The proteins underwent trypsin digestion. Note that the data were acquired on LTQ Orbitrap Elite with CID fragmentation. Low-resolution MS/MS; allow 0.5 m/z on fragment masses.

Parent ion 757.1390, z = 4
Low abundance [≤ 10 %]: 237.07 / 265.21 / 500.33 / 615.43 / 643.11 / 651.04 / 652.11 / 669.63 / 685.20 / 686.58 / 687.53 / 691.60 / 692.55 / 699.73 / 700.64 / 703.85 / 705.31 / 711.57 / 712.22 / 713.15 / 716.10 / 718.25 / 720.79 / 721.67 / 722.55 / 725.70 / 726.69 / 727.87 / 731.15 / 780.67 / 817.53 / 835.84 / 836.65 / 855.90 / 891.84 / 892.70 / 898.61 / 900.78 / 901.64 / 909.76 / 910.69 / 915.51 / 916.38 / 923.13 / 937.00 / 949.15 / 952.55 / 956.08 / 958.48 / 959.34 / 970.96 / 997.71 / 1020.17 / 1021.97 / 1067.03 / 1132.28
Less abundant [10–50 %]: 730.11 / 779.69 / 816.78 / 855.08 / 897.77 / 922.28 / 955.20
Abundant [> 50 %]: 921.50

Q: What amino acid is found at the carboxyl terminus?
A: Arginine [R].

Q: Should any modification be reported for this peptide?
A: No modifications to list.

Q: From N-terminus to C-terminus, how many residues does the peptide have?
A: Length: 26 residues.

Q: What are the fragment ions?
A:
500.33 y4
730.11 y13^2
779.69 y14^2
816.78 y21^3
855.08 y22^3 or b15-NH3^2
897.77 y23^3 or b16-H2O^2
900.78 y16^2
921.50 y24^3
955.20 b17-H2O^2 or y25^3

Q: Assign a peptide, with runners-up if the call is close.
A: YTAQDWEGFKELVSASNLQDKDLVLR
Confidence in the match: very strong, 99%